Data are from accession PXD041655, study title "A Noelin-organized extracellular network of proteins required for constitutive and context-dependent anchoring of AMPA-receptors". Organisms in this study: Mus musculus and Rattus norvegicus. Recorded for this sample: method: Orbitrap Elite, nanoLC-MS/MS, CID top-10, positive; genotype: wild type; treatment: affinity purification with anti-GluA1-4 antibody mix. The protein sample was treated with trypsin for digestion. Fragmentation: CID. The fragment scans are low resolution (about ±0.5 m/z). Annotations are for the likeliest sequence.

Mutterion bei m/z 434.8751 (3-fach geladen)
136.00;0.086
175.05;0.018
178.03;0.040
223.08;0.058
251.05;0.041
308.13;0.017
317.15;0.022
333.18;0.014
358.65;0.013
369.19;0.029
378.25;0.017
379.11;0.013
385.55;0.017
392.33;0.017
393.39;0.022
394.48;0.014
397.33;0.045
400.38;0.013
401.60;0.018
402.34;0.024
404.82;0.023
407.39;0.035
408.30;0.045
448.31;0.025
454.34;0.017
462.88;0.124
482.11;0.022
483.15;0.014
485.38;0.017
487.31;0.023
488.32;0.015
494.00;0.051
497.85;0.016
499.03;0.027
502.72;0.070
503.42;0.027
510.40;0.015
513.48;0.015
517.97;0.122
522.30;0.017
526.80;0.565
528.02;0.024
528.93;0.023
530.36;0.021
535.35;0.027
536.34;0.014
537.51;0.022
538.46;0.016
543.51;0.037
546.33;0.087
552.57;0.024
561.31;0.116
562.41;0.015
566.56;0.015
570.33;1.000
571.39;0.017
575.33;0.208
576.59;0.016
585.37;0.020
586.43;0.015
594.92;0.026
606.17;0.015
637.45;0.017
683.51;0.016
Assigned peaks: y3 393.39, y6++ 397.33, y7++ 462.88, y8++ 526.80, y9++ 570.33, b2 251.05, y8-H2O++ 517.97, y9-H2O++ 561.31, a2 223.08, imm Y 136.00
Potential peptides:
#1 YSQMRDEVFK, probability 99%
Modifications: none; Formula: C57H87N15O18S; Monoisotopic mass: 1301.6074 Da; Share of listed intensity explained: 60%; Bond coverage: 5 of 9; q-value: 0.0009; Order not shown by the fragments: R5-E7, V8-K10